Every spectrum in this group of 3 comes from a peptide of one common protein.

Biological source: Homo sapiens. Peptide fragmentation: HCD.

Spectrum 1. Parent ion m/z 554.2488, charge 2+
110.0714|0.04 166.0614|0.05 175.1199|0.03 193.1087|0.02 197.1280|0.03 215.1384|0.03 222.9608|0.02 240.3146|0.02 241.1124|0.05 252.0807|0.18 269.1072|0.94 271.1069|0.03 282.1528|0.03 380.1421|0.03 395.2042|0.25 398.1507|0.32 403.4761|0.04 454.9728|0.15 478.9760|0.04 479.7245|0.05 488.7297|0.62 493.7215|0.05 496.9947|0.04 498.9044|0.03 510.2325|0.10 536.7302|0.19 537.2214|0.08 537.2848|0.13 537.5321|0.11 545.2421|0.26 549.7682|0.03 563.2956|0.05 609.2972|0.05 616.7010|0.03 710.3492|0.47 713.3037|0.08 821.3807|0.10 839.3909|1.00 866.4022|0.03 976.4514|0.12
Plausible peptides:
#1 MHETVDGYR | 0.99
Fragment annotation: 175.1199 y1; 395.2042 y3; 510.2325 y4; 609.2972 y5; 710.3492 y6; 839.3909 y7; 976.4514 y8; 488.7297 y8^2; 269.1072 b2; 398.1507 b3; 821.3807 y7-H2O; 479.7245 y8-H2O^2; 380.1421 b3-H2O; 241.1124 a2; 545.2421 parent-H2O^2; 110.0714 immonium H

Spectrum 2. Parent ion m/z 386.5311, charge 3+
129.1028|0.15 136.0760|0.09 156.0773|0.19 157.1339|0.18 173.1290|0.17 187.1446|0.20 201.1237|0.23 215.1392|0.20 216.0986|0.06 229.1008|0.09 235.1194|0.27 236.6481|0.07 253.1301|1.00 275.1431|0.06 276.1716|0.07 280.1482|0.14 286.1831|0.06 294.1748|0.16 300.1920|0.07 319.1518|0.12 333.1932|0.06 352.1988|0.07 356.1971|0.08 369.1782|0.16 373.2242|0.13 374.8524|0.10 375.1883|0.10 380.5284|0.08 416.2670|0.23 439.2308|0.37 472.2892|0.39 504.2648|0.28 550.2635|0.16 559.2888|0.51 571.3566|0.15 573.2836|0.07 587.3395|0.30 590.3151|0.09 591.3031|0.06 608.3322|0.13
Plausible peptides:
#1 KFPMSQSVPH | 0.99
Fragment annotation: 156.0773 y1; 253.1301 y2; 352.1988 y3; 439.2308 y4; 276.1716 b2; 373.2242 b3; 504.2648 b4; 591.3031 b5; 235.1194 y2-H2O; 550.2635 y5-NH3; 275.1431 y5-H2O^2; 319.1518 y6-NH3^2; 356.1971 b3-NH3; 573.2836 b5-H2O; 380.5284 parent-H2O^3

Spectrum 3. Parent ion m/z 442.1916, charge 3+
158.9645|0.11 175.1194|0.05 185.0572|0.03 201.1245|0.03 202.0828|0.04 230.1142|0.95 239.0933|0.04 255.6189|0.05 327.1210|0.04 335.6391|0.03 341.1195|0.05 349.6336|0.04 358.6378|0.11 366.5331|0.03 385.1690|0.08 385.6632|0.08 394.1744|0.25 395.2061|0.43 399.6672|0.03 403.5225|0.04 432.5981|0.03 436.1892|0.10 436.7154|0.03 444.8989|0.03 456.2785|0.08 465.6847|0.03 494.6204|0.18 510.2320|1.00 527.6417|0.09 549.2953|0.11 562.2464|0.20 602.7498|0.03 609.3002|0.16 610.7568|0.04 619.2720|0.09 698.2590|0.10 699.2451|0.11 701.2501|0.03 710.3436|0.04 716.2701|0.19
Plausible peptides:
#1 SNM[Oxidation]HETVDGYR | 0.99
Fragment annotation: 175.1194 y1; 395.2061 y3; 510.2320 y4; 255.6189 y4^2; 609.3002 y5; 710.3436 y6; 562.2464 y9^2; 619.2720 y10^2; 202.0828 b2; 716.2701 b6; 358.6378 b6^2; 465.6847 b8^2; 610.7568 y10-NH3^2; 185.0572 b2-NH3; 698.2590 b6-H2O; 699.2451 b6-NH3; 349.6336 b6-H2O^2; 436.1892 parent-H2O^3; 201.1245 int. TV

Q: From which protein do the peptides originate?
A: Exocyst complex component 6 (EXOC6, Q8TAG9).

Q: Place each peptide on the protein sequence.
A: SNMHETVDGYR (322-332), MHETVDGYR (324-332), KFPMSQSVPH (478-487).

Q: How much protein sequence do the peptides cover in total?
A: In residues: 21 of 804, or 3%.